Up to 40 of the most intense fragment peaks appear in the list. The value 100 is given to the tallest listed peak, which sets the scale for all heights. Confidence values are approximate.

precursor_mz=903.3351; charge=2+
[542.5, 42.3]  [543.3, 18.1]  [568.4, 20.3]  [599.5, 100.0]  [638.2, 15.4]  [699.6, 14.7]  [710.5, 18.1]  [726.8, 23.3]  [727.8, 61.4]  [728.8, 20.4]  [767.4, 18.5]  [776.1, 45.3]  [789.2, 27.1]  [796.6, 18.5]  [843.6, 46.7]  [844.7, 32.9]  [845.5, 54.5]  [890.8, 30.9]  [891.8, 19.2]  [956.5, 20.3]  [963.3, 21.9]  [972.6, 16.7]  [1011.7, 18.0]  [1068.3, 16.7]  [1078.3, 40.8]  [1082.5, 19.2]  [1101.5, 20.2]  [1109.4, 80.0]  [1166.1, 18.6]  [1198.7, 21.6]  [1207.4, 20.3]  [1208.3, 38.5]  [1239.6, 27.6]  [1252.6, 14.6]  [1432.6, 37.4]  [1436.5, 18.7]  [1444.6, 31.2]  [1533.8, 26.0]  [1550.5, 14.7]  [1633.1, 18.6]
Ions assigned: 599.5 (y6), 1109.4 (b10-H3PO4), 843.6 (y8), 776.1 (y13^2), 542.5 (y5), 1078.3 (b9), 1432.6 (b13), 1533.8 (b15-H3PO4), 726.8 (y13-H3PO4^2), 963.3 (b8), 1207.4 (b10), 1101.5 (y10), 710.5 (y7-H2O), 543.3 (y5 M+1), 972.6 (y9), 1550.5 (y13)
Candidate sequences:
1. GVVDS[Phospho]S[Phospho]EEDEGPAQAR | 99%
Modified residues: phosphorylation on S5 and phosphorylation on S6 | Monoisotopic mass: 1804.6554 Da | Bonds covered: 8 of 15 | Residues whose order the peaks leave open: G1-V3, D4-S6, P12-A13, Q14-R16

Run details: The study asks which phosphorylation events depend on the kinase TAR1 in Chlamydomonas reinhardtii under photoautotrophic nitrogen-deficient conditions with air containing 5% CO2. Wild type, the tar1-1 mutant and a third line (C1, probably a complemented line) were sampled at 0, 0.5 and 6 h, with four replicates each, for phosphoproteomics. Digestion was done with trypsin. The mass spectrometer was LTQ Orbitrap. Fragments were measured at unit resolution, so match them within 0.5 m/z.